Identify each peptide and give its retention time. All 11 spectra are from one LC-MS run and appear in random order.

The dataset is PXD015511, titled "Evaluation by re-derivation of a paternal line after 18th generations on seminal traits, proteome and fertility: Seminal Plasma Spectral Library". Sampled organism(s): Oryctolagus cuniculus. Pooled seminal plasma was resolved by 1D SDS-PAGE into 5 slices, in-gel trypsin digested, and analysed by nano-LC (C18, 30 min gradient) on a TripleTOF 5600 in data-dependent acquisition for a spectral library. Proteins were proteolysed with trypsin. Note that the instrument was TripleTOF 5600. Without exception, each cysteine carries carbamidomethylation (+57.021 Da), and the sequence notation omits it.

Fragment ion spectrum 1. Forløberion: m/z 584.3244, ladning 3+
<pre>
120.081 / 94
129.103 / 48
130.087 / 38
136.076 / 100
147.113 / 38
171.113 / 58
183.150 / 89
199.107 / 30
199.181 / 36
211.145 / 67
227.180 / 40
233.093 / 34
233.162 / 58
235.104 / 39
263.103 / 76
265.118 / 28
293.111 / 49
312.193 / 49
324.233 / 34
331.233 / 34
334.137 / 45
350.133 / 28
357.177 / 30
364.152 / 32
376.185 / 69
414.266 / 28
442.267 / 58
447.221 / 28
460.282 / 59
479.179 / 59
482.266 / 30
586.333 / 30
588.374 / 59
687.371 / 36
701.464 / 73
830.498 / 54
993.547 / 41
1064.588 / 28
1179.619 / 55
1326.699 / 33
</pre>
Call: TPILFDAYEIKEAIK, 99%
Identified fragments: y1 (147.113) | y3 (331.233) | y4 (460.282) | y5 (588.374) | y6 (701.464) | y7 (830.498) | y8 (993.547) | y9 (1064.588) | y10 (1179.619) | y11 (1326.699) | b2 (199.107) | b3 (312.193) | b6 (687.371) | y1-H2O (129.103) | y1-NH3 (130.087) | y4-H2O (442.267) | a2 (171.113) | PI-CO internal (183.150) | PI internal (211.145) | FD internal (263.103) | YE-CO internal (265.118) | YE internal (293.111) | FDA internal (334.137) | DAY internal (350.133) | AYE internal (364.152) | LFD internal (376.185) | LFDA internal (447.221) | DAYE internal (479.179) | imm. F (120.081) | imm. Y (136.076)
Retention time: 44.5 min

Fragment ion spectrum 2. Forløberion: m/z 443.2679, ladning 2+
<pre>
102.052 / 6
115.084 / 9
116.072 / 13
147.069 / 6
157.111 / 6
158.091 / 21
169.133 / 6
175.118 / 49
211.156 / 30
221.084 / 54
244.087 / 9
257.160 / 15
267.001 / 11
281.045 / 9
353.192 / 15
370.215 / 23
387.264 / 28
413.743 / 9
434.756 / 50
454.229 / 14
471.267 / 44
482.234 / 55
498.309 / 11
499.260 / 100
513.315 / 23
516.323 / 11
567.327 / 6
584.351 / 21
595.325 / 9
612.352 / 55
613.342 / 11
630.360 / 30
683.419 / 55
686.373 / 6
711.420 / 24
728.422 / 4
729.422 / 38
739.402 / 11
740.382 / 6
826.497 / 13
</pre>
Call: RVNELVR, 99%
Identified fragments: y1 (175.118) | y3 (387.264) | y4 (516.323) | y5 (630.360) | y6 (729.422) | b3 (370.215) | b4 (499.260) | b5 (612.352) | b6 (711.420) | y1-NH3 (158.091) | y2-NH3 (257.160) | y4-H2O (498.309) | y5-NH3 (613.342) | b3-NH3 (353.192) | b4-NH3 (482.234) | b5-NH3 (595.325) | a4 (471.267) | a5 (584.351) | a6 (683.419) | precursor-NH3++ (434.756)
Retention time: 11.9 min

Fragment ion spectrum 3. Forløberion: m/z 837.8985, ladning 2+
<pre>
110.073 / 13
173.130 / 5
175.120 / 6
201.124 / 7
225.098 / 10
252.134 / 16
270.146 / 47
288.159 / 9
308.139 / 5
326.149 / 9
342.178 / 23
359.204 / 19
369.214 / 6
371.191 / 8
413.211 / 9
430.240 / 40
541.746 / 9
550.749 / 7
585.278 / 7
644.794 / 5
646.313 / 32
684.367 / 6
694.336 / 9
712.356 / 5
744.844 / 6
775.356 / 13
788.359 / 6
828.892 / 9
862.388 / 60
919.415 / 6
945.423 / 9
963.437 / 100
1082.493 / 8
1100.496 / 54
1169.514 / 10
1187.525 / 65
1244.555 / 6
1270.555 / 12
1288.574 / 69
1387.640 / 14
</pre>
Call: VSTVTSHTSESEAPSR, 99%
Identified fragments: y1 (175.120) | y3 (359.204) | y4 (430.240) | y6 (646.313) | y7 (775.356) | y8 (862.388) | y9 (963.437) | y10 (1100.496) | y10++ (550.749) | y11 (1187.525) | y12 (1288.574) | y12++ (644.794) | y13 (1387.640) | y14++ (744.844) | y15++ (788.359) | b3 (288.159) | b7 (712.356) | y3-NH3 (342.178) | y4-NH3 (413.211) | y9-H2O (945.423) | y10-H2O (1082.493) | y10-H2O++ (541.746) | y11-H2O (1169.514) | y12-H2O (1270.555) | b3-H2O (270.146) | b4-H2O (369.214) | a7 (684.367) | precursor-H2O++ (828.892) | TV-CO internal (173.130) | TV internal (201.124) | SH internal (225.098) | imm. H (110.073)
Retention time: 11.5 min

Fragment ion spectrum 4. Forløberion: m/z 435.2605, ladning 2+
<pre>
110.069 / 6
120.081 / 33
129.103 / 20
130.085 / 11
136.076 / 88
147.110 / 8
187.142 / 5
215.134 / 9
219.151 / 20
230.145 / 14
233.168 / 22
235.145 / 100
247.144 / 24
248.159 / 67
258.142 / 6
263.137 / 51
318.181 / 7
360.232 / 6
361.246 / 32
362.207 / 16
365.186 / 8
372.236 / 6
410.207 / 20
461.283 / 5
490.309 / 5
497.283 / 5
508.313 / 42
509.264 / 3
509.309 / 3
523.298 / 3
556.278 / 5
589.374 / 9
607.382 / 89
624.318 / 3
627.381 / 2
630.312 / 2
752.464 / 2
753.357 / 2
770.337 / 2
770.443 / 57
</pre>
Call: VYVFLTK, 99%
Identified fragments: y1 (147.110) | y2 (248.159) | y3 (361.246) | y4 (508.313) | y5 (607.382) | y6 (770.443) | b2 (263.137) | b3 (362.207) | y1-H2O (129.103) | y1-NH3 (130.085) | y4-H2O (490.309) | y5-H2O (589.374) | a2 (235.145) | VF-CO internal (219.151) | VF internal (247.144) | YVF internal (410.207) | imm. F (120.081) | imm. Y (136.076)
Retention time: 30.8 min

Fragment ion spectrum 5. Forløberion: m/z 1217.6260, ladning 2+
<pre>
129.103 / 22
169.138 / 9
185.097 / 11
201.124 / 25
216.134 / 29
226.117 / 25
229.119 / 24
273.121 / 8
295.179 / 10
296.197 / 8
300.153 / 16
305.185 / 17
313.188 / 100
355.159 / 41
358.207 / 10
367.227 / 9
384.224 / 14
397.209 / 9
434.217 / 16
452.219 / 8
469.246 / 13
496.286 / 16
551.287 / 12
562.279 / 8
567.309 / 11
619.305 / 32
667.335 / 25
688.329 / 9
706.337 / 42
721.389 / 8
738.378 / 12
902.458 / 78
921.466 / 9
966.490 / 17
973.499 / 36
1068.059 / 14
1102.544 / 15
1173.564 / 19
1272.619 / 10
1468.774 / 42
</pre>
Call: DLAPSKPQEPVVAEAPVSGQESAK, 99%
Identified fragments: y3 (305.185) | y4 (434.217) | y5 (562.279) | y6 (619.305) | y7 (706.337) | y9 (902.458) | y10 (973.499) | y11 (1102.544) | y12 (1173.564) | y13 (1272.619) | y15 (1468.774) | y21++ (1068.059) | b2 (229.119) | b3 (300.153) | b4 (397.209) | b9 (966.490) | y1-H2O (129.103) | y7-H2O (688.329) | a2 (201.124) | SK internal (216.134) | PQ internal (226.117) | SGQ internal (273.121) | PSK-H2O internal (295.179) | PVV internal (296.197) | PSK internal (313.188) | PQE internal (355.159) | APSK internal (384.224) | PQEPV internal (551.287)
Retention time: 25.8 min

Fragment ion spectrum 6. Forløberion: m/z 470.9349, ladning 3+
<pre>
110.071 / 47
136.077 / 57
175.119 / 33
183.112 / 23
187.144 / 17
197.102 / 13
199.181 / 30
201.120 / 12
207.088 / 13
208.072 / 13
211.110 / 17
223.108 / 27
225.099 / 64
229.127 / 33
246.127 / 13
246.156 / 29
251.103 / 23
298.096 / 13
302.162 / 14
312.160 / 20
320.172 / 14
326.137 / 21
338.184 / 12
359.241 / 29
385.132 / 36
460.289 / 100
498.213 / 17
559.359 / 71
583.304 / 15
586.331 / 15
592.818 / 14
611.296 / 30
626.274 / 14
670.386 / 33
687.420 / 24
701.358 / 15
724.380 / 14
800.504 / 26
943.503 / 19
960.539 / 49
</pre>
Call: LLSHCLQVTLAR, 99%
Identified fragments: y1 (175.119) | y2 (246.156) | y3 (359.241) | y4 (460.289) | y5 (559.359) | y6 (687.420) | y7 (800.504) | y8 (960.539) | y10++ (592.818) | b5 (611.296) | b6 (724.380) | y2-NH3 (229.127) | y6-NH3 (670.386) | y8-NH3 (943.503) | a2 (199.181) | a5 (583.304) | SH-H2O internal (207.088) | SH internal (225.099) | HC internal (298.096) | LSH-H2O internal (320.172) | LSH internal (338.184) | SHC internal (385.132) | LSHC internal (498.213) | imm. H (110.071)
Retention time: 31.6 min

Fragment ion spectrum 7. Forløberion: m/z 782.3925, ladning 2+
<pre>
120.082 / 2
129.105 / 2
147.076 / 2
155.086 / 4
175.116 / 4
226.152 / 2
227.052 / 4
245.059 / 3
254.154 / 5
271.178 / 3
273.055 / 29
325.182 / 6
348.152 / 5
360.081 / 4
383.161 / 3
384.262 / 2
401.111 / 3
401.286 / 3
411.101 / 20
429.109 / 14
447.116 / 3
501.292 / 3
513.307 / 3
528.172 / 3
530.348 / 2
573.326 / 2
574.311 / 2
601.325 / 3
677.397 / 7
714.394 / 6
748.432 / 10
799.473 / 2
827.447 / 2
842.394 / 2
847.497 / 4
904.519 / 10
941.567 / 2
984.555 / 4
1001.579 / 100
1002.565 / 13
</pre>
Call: CESSVPGVAFELLR, 99%
Identified fragments: y1 (175.116) | y3 (401.286) | y5 (677.397) | y6 (748.432) | y7 (847.497) | y8 (904.519) | y9 (1001.579) | y9++ (501.292) | y2-NH3 (271.178) | y3-NH3 (384.262) | y4-NH3 (513.307) | y9-NH3 (984.555) | AFE internal (348.152) | imm. F (120.082)
Retention time: 55.4 min

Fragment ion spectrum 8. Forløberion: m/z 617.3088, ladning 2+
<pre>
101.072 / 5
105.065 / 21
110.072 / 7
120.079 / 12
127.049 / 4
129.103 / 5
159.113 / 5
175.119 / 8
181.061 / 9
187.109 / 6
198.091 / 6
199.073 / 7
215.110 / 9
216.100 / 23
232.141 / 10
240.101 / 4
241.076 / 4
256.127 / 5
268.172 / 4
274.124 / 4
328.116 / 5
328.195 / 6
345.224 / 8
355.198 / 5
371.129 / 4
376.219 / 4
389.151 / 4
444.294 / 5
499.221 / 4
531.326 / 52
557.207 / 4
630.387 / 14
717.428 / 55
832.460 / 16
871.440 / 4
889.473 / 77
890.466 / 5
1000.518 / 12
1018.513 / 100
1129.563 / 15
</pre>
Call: SQEGDSVSVIGR, 99%
Identified fragments: y1 (175.119) | y2 (232.141) | y3 (345.224) | y4 (444.294) | y5 (531.326) | y6 (630.387) | y7 (717.428) | y8 (832.460) | y9 (889.473) | y10 (1018.513) | b2 (216.100) | y2-NH3 (215.110) | y3-NH3 (328.195) | y10-H2O (1000.518) | y11-NH3 (1129.563) | b2-H2O (198.091) | b2-NH3 (199.073) | b3-NH3 (328.116) | SV-CO internal (159.113) | SV internal (187.109) | imm. Q (101.072)
Retention time: 19.4 min

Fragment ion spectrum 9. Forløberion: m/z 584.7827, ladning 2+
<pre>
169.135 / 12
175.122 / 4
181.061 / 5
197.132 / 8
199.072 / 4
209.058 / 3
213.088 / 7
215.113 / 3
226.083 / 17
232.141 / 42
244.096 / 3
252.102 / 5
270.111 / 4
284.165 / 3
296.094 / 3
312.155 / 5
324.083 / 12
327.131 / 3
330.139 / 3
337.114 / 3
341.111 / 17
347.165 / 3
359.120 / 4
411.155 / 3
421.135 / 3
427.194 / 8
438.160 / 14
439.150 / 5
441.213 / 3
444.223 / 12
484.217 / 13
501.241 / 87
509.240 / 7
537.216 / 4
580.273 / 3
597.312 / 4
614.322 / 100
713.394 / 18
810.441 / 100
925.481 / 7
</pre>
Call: ENDPVLGPDGR, 99%
Identified fragments: y1 (175.122) | y2 (232.141) | y3 (347.165) | y4 (444.223) | y5 (501.241) | y6 (614.322) | y7 (713.394) | y8 (810.441) | y9 (925.481) | b2 (244.096) | b3 (359.120) | y2-NH3 (215.113) | y3-NH3 (330.139) | y4-NH3 (427.194) | y5-NH3 (484.217) | b2-H2O (226.083) | b3-H2O (341.111) | b4-H2O (438.160) | b4-NH3 (439.150) | DP internal (213.088) | DPV internal (312.155) | NDP internal (327.131)
Retention time: 18.5 min

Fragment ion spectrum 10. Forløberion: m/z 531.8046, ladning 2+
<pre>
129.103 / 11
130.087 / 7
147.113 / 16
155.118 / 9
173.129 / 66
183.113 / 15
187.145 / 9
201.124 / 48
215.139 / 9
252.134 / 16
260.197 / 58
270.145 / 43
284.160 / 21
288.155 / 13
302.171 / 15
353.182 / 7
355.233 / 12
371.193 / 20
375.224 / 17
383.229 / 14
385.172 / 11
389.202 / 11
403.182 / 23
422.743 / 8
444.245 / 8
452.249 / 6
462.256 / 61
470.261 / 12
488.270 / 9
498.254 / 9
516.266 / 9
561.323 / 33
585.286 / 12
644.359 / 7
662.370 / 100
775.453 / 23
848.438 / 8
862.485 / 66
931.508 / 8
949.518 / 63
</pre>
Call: LSSITVSDLK, 99%
Identified fragments: y1 (147.113) | y2 (260.197) | y3 (375.224) | y4 (462.256) | y5 (561.323) | y6 (662.370) | y7 (775.453) | y8 (862.485) | y9 (949.518) | b2 (201.124) | b3 (288.155) | y1-H2O (129.103) | y1-NH3 (130.087) | y4-H2O (444.245) | y6-H2O (644.359) | y8-H2O++ (422.743) | y9-H2O (931.508) | b2-H2O (183.113) | b3-H2O (270.145) | b4-H2O (383.229) | a2 (173.129) | IT-CO internal (187.145) | IT internal (215.139) | SIT-H2O internal (284.160) | SIT internal (302.171) | SSIT internal (389.202) | TVSD internal (403.182)
Retention time: 28.3 min

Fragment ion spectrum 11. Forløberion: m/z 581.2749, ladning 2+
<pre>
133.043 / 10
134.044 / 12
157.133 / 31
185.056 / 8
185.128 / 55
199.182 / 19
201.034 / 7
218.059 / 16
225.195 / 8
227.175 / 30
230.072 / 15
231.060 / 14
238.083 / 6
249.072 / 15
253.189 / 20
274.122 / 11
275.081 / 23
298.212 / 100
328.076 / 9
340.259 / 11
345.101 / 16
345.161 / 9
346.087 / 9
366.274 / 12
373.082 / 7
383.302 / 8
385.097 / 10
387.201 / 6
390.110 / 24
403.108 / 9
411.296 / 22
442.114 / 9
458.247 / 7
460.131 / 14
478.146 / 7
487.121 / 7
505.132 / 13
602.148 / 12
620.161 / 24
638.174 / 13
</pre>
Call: ALLLLCGGDDD, 99%
Identified fragments: y1 (134.044) | y2 (249.072) | y5 (478.146) | y6 (638.174) | b2 (185.128) | b3 (298.212) | b4 (411.296) | y2-H2O (231.060) | y3-H2O (346.087) | y4-H2O (403.108) | y5-H2O (460.131) | y6-H2O (620.161) | a2 (157.133) | a4 (383.302) | LL-CO internal (199.182) | CG internal (218.059) | LL internal (227.175) | LC internal (274.122) | CGG internal (275.081) | LLL internal (340.259) | GGDD internal (345.101) | CGGD internal (390.110) | imm. C(cam) (133.043)
Retention time: 43.8 min